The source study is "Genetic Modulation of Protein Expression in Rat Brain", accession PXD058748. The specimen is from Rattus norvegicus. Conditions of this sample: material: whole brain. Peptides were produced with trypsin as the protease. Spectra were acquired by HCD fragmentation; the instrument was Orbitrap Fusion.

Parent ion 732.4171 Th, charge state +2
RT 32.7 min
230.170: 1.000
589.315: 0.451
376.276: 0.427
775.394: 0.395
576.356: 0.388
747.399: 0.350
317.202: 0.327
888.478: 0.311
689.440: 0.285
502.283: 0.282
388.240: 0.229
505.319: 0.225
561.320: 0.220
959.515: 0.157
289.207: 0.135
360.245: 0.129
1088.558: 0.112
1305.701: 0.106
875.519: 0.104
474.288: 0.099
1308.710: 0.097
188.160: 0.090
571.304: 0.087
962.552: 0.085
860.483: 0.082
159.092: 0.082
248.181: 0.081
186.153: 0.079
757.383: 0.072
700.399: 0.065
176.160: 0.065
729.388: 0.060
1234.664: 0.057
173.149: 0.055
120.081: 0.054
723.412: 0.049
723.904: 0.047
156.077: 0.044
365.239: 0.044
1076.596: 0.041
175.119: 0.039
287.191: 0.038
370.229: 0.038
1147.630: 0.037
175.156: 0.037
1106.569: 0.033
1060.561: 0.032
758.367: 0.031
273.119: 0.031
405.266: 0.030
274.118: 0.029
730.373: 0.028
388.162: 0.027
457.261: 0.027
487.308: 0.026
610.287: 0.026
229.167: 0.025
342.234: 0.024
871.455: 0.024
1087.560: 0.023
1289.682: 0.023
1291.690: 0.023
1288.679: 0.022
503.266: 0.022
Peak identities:
- 376.28: y1 +K[TMT6plex]
- 505.32: y2 +E
- 576.36: y3 +A
- 689.44: y4 +L
- 875.52: y5 +W
- 962.55: y6 +S
- 1076.60: y7 +N
- 1147.63: y8 +A
- 317.20: b1 +[TMT6plex]-S
- 388.24: b2 +A
- 502.28: b3 +N
- 589.32: b4 +S
- 775.39: b5 +W
- 888.48: b6 +L
- 959.52: b7 +A
- 1088.56: b8 +E
- 487.31: y2-H2O
- 370.23: b2-H2O
- 571.30: b4-H2O
- 757.38: b5-H2O
- 758.37: b5-NH3
- 871.46: b6-NH3
- 289.21: a1
- 360.25: a2
- 474.29: a3
- 561.32: a4
- 747.40: a5
- 860.48: a6
- 1060.56: a8
- 723.41: parent-H2O²⁺
- 723.90: parent-NH3²⁺
- 273.12: int. ANS
- 274.12: int. SW
- 388.16: int. NSW
- 159.09: imm. W
- 230.17: whole tag
ID: [TMT6plex]-SANSWLAEK[TMT6plex]
Probability: 99%
Lower-ranked matches: nothing close
Mods: a TMT 6/10/11-plex tag on the N-terminus and a TMT 6/10/11-plex tag on K9; Explained intensity: 83%; Protein match: SBF1/SBF2 domain-containing protein (6430548M08Rikl, A6IZL7); Residues: 215-223; Neutral mass: 1462.820 Da; Residues whose order the peaks leave open: none